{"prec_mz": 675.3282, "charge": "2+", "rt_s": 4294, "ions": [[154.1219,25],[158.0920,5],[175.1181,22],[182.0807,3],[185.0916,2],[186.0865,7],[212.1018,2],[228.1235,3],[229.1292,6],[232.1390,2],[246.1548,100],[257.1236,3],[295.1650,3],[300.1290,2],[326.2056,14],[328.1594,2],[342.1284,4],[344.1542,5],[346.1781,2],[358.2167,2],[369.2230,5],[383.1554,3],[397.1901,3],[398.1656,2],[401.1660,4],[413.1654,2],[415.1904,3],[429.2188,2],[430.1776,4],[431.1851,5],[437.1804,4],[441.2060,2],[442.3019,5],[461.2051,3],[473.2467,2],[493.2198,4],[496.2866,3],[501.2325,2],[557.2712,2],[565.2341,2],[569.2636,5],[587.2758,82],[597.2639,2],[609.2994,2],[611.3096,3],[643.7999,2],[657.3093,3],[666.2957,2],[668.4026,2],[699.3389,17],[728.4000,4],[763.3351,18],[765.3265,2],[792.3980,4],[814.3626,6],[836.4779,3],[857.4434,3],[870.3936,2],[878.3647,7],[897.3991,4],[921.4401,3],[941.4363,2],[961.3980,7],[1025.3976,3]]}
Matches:
- ASANAAQAANANLY: 0.85
Formula: C56H88N18O21
Theoretical neutral mass: 1348.6371 Da
Share of listed intensity explained: 5%
Species: Chlamydomonas reinhardtii
Peptide ends: one end was not made by the enzyme
Matched peaks: 344.1542: b4, 182.0807: y1, 415.1904: b5, 295.1650: y2, 870.3936: b10, 212.1018: b3-H2O, 597.2639: b7-NH3, 941.4363: b11, 398.1656: b5-NH3

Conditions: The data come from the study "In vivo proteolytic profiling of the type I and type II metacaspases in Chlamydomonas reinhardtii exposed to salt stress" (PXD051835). The sample was sourced from Chlamydomonas reinhardtii. The sample: material: cells; extract: N-terminal peptides enriched by strong cation exchange; mix: wild type (light label) and metacaspase mutant (heavy label). Cleaved with trypsin. MS/MS on Q Exactive HF, fragmentation by HCD.